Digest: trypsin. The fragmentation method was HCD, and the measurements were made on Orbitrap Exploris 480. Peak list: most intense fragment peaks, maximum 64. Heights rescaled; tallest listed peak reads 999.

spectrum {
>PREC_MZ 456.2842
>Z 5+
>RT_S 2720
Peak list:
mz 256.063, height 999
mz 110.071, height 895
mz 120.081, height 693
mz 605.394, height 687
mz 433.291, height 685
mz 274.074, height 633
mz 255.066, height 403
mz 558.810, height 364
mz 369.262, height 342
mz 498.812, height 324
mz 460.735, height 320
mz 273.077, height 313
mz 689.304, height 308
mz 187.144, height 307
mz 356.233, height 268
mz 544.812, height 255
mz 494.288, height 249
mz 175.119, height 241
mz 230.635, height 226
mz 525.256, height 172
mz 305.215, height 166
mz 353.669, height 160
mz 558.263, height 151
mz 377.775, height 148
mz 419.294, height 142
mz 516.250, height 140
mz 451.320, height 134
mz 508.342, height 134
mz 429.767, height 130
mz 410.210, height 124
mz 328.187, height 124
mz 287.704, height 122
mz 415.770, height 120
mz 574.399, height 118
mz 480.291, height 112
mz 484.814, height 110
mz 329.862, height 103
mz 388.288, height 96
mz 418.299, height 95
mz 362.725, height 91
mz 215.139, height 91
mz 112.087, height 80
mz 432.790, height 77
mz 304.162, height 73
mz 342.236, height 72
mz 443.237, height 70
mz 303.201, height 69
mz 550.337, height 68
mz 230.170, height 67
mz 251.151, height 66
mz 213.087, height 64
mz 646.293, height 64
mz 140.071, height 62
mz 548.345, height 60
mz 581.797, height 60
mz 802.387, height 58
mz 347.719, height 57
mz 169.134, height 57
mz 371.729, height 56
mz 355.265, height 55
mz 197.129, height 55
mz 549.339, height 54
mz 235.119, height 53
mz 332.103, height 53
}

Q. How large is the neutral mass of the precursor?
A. Subtract 1.00728 from the m/z and multiply the result by 5: 2276.385 Da.

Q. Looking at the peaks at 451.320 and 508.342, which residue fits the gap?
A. Measured gap 57.022 versus residue mass 57.021: a match to glycine (G).

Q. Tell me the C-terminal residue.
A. Lysine (K)

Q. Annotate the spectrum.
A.
* 451.320 = y1
* 508.342 = y2
* 605.394 = y3
* 303.201 = y3^2
* 371.729 = y4^2
* 369.262 = b1^2
* 433.291 = b2^2
* 498.812 = b3^2
* 548.345 = b4^2
* 328.187 = internal-VID
* 110.071 = imm. H
* 305.215 = tag ion

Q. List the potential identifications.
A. [TMTpro]-K[TMTpro]QMVIDVLHPGK[TMTpro] - high, 99%

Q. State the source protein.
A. Small ribosomal subunit protein eS24 (RPS24, P62847), residues 21 to 32.

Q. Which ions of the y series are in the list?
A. y1, y2, y3 and y4.

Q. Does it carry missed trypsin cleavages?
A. The chain stayed uncut after K1, which makes 1.